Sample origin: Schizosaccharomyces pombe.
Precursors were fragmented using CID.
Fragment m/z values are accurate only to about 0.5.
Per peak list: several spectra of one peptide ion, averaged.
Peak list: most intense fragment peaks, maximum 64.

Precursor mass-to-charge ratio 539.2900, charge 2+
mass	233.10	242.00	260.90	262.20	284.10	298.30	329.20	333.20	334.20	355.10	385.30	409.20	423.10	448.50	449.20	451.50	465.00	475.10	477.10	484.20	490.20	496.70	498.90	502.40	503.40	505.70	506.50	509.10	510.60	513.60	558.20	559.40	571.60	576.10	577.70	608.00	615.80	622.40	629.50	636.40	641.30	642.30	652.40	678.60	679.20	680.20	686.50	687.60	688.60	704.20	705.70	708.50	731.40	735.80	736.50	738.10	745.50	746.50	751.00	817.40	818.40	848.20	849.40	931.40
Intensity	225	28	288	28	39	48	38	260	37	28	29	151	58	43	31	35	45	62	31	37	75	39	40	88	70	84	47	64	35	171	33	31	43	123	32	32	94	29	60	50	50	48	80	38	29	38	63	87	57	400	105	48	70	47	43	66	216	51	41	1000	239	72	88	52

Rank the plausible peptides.
FLIQQDWK
Assignment confidence: near certain, 99%

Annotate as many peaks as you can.
233.10: a2
260.90: b2
333.20: y2
409.20: y6^2
484.20: b4-H2O
502.40: b4
558.20: y4-H2O
576.10: y4
704.20: y5
745.50: b6
746.50: b6+i
817.40: y6
818.40: y6+i
931.40: b7

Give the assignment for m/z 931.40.
m/z 931.40 is assigned as b7, that is, the first 7 residues (FLIQQDW), charge 1+.

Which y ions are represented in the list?
y2, y4, y5 and y6.

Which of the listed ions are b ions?
b2, b4, b6 and b7.

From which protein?
Probable cation-transporting ATPase C1672.11c (SPCC1672.11c, O74431), residues 276 to 283.